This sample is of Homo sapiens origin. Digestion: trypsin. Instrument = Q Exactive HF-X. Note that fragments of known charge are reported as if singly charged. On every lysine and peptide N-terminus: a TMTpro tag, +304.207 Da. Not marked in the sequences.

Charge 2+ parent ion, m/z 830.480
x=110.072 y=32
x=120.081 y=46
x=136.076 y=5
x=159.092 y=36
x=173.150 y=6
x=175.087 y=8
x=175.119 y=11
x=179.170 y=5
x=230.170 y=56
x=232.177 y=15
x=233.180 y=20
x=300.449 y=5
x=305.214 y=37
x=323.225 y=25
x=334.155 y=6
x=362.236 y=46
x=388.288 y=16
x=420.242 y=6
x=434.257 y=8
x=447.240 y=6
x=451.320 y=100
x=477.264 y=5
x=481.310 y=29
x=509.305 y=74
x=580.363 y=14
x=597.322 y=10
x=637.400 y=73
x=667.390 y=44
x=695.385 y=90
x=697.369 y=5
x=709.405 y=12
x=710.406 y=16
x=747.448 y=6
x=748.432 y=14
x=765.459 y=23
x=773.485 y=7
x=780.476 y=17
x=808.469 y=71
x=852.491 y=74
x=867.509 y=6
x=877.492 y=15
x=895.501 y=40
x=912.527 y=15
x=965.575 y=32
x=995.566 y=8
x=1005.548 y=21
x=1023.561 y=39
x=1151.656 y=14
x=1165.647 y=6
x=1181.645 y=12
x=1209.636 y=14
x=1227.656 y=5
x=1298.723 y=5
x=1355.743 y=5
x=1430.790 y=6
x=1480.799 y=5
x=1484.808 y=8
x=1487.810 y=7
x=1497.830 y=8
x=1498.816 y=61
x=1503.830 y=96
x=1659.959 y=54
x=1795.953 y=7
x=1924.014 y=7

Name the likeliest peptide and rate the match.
{"GFWLSQWK": "confident"}

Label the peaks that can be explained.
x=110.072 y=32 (?)
x=120.081 y=46 (imm(F))
x=136.076 y=5 (?)
x=159.092 y=36 (imm(W))
x=173.150 y=6 (?)
x=175.087 y=8 (?)
x=175.119 y=11 (?)
x=179.170 y=5 (?)
x=230.170 y=56 (?)
x=232.177 y=15 (?)
x=233.180 y=20 (?)
x=300.449 y=5 (?)
x=305.214 y=37 (tag ion)
x=323.225 y=25 (?)
x=334.155 y=6 (int FW)
x=362.236 y=46 (b1+)
x=388.288 y=16 (?)
x=420.242 y=6 (?)
x=434.257 y=8 (?)
x=447.240 y=6 (int FWL)
x=451.320 y=100 (y1+)
x=477.264 y=5 (?)
x=481.310 y=29 (a2+)
x=509.305 y=74 (b2+)
x=580.363 y=14 (?)
x=597.322 y=10 (?)
x=637.400 y=73 (y2+)
x=667.390 y=44 (a3+)
x=695.385 y=90 (b3+)
x=697.369 y=5 (?)
x=709.405 y=12 (?)
x=710.406 y=16 (?)
x=747.448 y=6 (y3-H2O+)
x=748.432 y=14 (y3-NH3+)
x=765.459 y=23 (y3+)
x=773.485 y=7 (?)
x=780.476 y=17 (a4+)
x=808.469 y=71 (b4+)
x=852.491 y=74 (y4+)
x=867.509 y=6 (a5+)
x=877.492 y=15 (b5-H2O+)
x=895.501 y=40 (b5+)
x=912.527 y=15 (?)
x=965.575 y=32 (y5+)
x=995.566 y=8 (a6+)
x=1005.548 y=21 (b6-H2O+)
x=1023.561 y=39 (b6+)
x=1151.656 y=14 (y6+)
x=1165.647 y=6 (?)
x=1181.645 y=12 (a7+)
x=1209.636 y=14 (b7+)
x=1227.656 y=5 (?)
x=1298.723 y=5 (y7+)
x=1355.743 y=5 (?)
x=1430.790 y=6 (?)
x=1480.799 y=5 (?)
x=1484.808 y=8 (?)
x=1487.810 y=7 (?)
x=1497.830 y=8 (?)
x=1498.816 y=61 (?)
x=1503.830 y=96 (?)
x=1659.959 y=54 (precursor+)
x=1795.953 y=7 (?)
x=1924.014 y=7 (?)

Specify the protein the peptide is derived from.
Enoyl-[acyl-carrier-protein] reductase, mitochondrial (MECR, Q9BV79), residues 309 to 316.

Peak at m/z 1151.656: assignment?
m/z 1151.656 is y6+: the last 6 residues (WLSQWK), charge 1+.

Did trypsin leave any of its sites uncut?
None present.

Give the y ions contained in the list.
y1, y2, y3, y4, y5, y6 and y7.